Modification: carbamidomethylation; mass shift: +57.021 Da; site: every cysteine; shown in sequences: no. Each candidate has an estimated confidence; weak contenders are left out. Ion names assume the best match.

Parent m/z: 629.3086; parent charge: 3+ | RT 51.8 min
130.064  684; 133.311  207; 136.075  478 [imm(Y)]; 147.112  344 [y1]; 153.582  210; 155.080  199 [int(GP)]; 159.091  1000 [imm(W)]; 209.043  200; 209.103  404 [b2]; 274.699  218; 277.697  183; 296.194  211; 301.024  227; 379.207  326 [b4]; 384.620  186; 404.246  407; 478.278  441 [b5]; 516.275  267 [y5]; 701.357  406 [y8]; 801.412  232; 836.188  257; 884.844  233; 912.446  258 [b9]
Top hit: HAVAVVGYDWSGAGPGTNK (good)
Modified residues: none
Calculated monoisotopic mass: 1884.9119 Da
Precursor mass error: -4.2 ppm
Share of listed intensity explained: 54%
Protein's organism: Nitrospira moscoviensis
Residues the ladder does not order: H1-A2, V3-A4, V6-D9, W10-S11, G12-G14, P15-N18

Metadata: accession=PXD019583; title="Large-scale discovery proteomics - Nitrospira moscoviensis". Source species: Nitrospira moscoviensis. The sample: run type: fraction series; strain: M-1; genome: NZ_CP011801.1; material: cells; medium: NOB mineral salts medium with nitrite; setting: membrane bioreactor, steady state; extract: soluble protein fraction, high pH reversed-phase fractionated; fraction: high pH fraction 5. The proteins underwent trypsin digestion. The measurements were made on Q Exactive.